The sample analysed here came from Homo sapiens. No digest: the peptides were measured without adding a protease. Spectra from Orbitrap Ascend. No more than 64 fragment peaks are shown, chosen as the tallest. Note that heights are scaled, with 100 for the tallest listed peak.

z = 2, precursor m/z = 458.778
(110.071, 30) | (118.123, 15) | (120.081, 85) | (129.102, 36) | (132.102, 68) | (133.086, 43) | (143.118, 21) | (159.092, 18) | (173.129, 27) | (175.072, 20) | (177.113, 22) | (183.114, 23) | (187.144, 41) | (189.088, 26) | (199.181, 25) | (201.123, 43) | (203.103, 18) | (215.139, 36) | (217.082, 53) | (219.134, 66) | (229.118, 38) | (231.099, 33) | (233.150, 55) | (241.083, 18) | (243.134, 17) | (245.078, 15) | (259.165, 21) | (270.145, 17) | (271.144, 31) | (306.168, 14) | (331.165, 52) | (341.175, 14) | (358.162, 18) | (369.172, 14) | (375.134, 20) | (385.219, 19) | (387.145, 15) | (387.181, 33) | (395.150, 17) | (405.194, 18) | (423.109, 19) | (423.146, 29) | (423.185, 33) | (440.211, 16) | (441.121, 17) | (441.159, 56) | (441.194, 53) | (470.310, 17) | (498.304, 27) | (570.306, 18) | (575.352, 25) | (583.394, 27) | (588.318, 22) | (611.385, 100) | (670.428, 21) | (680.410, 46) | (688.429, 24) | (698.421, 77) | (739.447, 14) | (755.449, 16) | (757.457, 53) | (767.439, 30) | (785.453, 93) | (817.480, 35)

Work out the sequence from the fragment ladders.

The 2+ precursor at m/z 458.778 corresponds to a neutral mass of 915.541 Da.

y series read C-terminus first; origin at water plus a proton (19.018):
y1 132.102: +113.084 = L/I
y2 219.134: +87.032 = S
y3 306.168: +87.034 = S
y ion 688.429: +382.261 = residues left unassigned
y ion 817.480: +129.051 = E
The last y ion falls 99.07 short of MH+, which corresponds to V

b ions in order from the N-terminus, measured from a proton (1.007):
b2 229.118: +228.111 = perhaps D + L/I, or E + V, or M + P (order unknown)
b3 385.219: +156.101 = R
b4 498.304: +113.085 = L/I
b5 611.385: +113.081 = L/I
b6 698.421: +87.036 = S
b7 785.453: +87.032 = S
Whole peptide (MH+, less water) minus the last b ion: 113.09 = L/I

Peptide matched to the spectrum: VERLISSL, computed mass 915.539 Da. These steps cannot tell L from I.

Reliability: 85%
Next best: DLRLLSSL (10%)
Annotated peaks (best match): y1 132.102, a2 201.123, y2 219.134, b2 229.118, y3 306.168, b3 385.219, a4 470.310, b4 498.304, a5 583.394, b5 611.385, y6-H2O 670.428, b6-H2O 680.410, y6 688.429, b6 698.421, a7 757.457, b7-H2O 767.439, b7 785.453, y7 817.480